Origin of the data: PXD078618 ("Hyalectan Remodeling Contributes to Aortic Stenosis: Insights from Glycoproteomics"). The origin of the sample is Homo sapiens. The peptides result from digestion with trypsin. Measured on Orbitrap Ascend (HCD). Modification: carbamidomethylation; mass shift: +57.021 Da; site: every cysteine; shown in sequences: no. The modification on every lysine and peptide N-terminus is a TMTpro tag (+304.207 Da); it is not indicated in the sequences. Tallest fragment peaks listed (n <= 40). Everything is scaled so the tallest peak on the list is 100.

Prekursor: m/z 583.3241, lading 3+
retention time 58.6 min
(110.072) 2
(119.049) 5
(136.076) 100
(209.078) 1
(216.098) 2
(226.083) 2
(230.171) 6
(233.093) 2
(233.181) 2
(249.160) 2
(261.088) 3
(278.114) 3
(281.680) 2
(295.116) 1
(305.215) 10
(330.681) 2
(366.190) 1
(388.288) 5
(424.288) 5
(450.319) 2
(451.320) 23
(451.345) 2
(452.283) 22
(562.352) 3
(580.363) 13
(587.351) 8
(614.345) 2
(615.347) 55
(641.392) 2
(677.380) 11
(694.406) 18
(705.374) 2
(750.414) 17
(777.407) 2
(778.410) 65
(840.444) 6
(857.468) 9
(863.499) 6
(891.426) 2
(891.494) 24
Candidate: FYYIYNEK 99%
Chemical formula: C73[13C]14H124N12[15N]4O21 | Calculated monoisotopic mass: 1746.9478 Da | Share of listed intensity explained: 89% | Backbone bonds with an ion: 7 of 7 | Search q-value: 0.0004 | Source protein: Complement C3 (C3, P01024) | Position in protein: 242-249 | Species: Homo sapiens
Labelled peaks:
* 136.076 = Y immonium
* 278.114 = YN internal
* 281.680 = y2-H2O++
* 305.215 = cleaved tag
* 424.288 = a1
* 451.320 = y1
* 452.283 = b1
* 562.352 = y2-H2O
* 580.363 = y2
* 587.351 = a2
* 615.347 = b2
* 677.380 = y3-NH3
* 694.406 = y3
* 750.414 = a3
* 778.410 = b3
* 840.444 = y4-NH3
* 857.468 = y4
* 863.499 = a4
* 891.494 = b4